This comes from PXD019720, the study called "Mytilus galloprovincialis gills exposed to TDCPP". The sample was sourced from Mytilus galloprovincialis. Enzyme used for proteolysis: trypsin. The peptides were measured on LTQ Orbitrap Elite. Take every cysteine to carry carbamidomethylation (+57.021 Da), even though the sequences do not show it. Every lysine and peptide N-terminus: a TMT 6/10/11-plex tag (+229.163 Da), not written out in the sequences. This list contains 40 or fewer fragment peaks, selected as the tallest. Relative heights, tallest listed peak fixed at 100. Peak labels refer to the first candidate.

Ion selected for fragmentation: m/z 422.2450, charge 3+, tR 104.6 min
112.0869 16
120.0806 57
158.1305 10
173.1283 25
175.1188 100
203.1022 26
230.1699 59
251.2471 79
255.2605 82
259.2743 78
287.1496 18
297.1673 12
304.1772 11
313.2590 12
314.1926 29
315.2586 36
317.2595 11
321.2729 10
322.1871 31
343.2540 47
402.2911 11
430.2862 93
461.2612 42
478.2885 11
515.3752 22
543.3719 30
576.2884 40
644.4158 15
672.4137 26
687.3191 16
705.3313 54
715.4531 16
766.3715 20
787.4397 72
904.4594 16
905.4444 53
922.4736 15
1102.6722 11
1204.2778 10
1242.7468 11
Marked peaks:
m/z 112.0869: imm(R-NH3)
m/z 120.0806: imm(F)
m/z 175.1188: y1
m/z 230.1699: tag ion
m/z 304.1772: internal FR
m/z 314.1926: y2-NH3
m/z 315.2586: a1
m/z 343.2540: b1
m/z 402.2911: a2
m/z 430.2862: b2
m/z 461.2612: y3-NH3
m/z 478.2885: y3
m/z 515.3752: a3
m/z 543.3719: b3
m/z 576.2884: y4-NH3
m/z 644.4158: a4
m/z 672.4137: b4
m/z 705.3313: y5-NH3
m/z 787.4397: b5
m/z 904.4594: y7-H2O
m/z 905.4444: y7-NH3
m/z 922.4736: y7
Matches:
1. ISLEDFRR, probability 99%
Precursor error: -0.5 ppm
Bonds covered: 6 of 7
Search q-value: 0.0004
Protein match: EF-hand domain-containing protein 1 (MGAL_10B034900, A0A8B6DR40)